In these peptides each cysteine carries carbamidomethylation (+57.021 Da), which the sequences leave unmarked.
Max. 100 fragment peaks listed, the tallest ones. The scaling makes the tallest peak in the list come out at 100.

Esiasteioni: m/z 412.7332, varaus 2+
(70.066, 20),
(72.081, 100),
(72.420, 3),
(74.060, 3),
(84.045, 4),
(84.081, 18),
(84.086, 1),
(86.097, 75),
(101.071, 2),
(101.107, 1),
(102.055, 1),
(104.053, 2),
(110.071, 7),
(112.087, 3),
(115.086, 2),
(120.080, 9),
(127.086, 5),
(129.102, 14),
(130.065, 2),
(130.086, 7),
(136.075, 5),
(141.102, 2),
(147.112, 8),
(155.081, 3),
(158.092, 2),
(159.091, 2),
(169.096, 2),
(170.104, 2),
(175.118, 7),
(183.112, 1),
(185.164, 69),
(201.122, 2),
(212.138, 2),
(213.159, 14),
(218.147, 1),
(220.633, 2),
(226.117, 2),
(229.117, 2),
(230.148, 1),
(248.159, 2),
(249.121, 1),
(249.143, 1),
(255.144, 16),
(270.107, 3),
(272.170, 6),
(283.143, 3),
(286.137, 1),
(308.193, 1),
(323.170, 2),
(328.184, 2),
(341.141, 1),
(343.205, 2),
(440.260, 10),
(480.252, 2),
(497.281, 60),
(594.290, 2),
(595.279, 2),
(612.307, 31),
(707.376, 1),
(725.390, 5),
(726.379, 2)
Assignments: [(175.12, "y1 +R"), (272.17, "y2 +P"), (343.21, "y3 +A"), (440.26, "y4 +P"), (220.63, "y4²⁺"), (497.28, "y5 +G"), (249.14, "y5²⁺"), (612.31, "y6 +D"), (725.39, "y7 +L"), (213.16, "b2 +VL"), (328.18, "b3 +D"), (158.09, "y1-NH3"), (255.14, "y2-NH3"), (480.25, "y5-NH3"), (594.29, "y6-H2O"), (595.28, "y6-NH3"), (707.38, "y7-H2O"), (185.16, "a2"), (127.09, "internal-GP-CO"), (141.10, "internal-PA-CO"), (155.08, "internal-GP"), (169.10, "internal-PA"), (201.12, "internal-LD-CO"), (226.12, "internal-GPA"), (229.12, "internal-LD"), (270.11, "internal-DGP"), (286.14, "internal-LDG"), (323.17, "internal-GPAP"), (341.14, "internal-DGPA"), (70.07, "imm P"), (72.08, "imm V"), (86.10, "imm L/I"), (112.09, "imm R-NH3")]
Best hit: VLDGPAPR
Reliability: probable, 90%
Runners-up: IVHEQAK [unlikely, 5%]
More than one peptide fits the precursor and some of the fragments.
Mods: none
Chemical formula: C36H61N11O11
Residues whose order the peaks leave open: none

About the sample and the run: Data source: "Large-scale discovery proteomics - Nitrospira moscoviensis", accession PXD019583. Biological source: Nitrospira moscoviensis. Recorded for this sample: run type: fraction series; strain: M-1; genome: NZ_CP011801.1; material: cells; medium: NOB mineral salts medium with nitrite; setting: membrane bioreactor, steady state; extract: soluble protein fraction, high pH reversed-phase fractionated; fraction: high pH fraction 3. Protein digestion was performed with trypsin. MS instrument: Q Exactive.